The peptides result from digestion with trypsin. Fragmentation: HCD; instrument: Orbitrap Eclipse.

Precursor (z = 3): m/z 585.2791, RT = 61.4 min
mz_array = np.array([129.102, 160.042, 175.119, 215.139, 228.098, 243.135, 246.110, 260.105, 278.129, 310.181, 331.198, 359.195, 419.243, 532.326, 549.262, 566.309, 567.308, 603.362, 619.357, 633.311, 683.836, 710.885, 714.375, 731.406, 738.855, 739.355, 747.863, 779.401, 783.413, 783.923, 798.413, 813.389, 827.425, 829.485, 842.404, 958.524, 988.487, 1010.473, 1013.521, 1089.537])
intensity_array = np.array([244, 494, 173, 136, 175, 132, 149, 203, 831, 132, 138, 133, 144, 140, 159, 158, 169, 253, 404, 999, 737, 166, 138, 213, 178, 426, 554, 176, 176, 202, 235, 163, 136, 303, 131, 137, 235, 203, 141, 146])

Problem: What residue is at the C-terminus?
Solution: It is arginine (R).

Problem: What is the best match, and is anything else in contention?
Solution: {"AGMQTPFLIMDRDCR": 0.99}

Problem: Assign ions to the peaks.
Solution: y1 = 175.119; b3 = 260.105; y2 = 278.129; y4 = 549.262; y10++ = 633.311; y11++ = 683.836; b13++ = 738.855; y12-NH3++ = 739.355; y12++ = 747.863; y13++ = 813.389

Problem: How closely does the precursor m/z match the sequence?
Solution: That is an error of +2.6 ppm, since the calculated m/z is 585.2776.

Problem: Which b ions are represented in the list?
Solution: b3 and b13.

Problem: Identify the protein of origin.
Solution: Coagulation factor V (F5, P12259), residues 1894 to 1908.

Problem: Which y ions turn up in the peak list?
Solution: y1, y2, y4, y10, y11, y12 and y13.